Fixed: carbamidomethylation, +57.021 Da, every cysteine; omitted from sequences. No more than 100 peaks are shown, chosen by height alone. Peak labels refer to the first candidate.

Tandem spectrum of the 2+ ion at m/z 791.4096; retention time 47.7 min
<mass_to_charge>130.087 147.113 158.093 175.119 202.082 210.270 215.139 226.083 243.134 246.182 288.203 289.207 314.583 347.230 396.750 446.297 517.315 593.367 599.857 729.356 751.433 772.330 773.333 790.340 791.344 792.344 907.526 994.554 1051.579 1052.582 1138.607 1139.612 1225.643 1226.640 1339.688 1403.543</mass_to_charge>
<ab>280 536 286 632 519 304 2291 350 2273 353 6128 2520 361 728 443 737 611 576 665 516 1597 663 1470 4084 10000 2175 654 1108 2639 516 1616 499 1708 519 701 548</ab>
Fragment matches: 1051.579 (y10); 215.139 (a2); 243.134 (b2); 1225.643 (y12); 1138.607 (y11); 751.433 (y7); 994.554 (y9); 446.297 (y4); 347.230 (y3); 1339.688 (y13); 907.526 (y8); 593.367 (y5); 147.113 (y1); 202.082 (internal NS); 1226.640 (y12 iso1); 1052.582 (y10 iso1); 1139.612 (y11 iso1); 246.182 (y2); 130.087 (y1-NH3)
Proposed peptide: LENSSGSK[Formyl]SAFVTVK
Confidence: 0.90
Explained intensity: 38% | Backbone bonds with an ion: 12 of 14 | Protein: Titin (Ttn, A2ASS6) | Precursor neutral mass: 1580.805 Da

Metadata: Sampled organism(s): Mus musculus. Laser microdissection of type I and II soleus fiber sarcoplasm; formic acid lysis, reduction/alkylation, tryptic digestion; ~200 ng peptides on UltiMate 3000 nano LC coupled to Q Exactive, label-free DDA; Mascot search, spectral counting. Experimental condition: material: soleus muscle fiber sarcoplasm, laser-microdissected; extract: tryptic digest. The proteins underwent trypsin digestion. Source instrument: Q Exactive.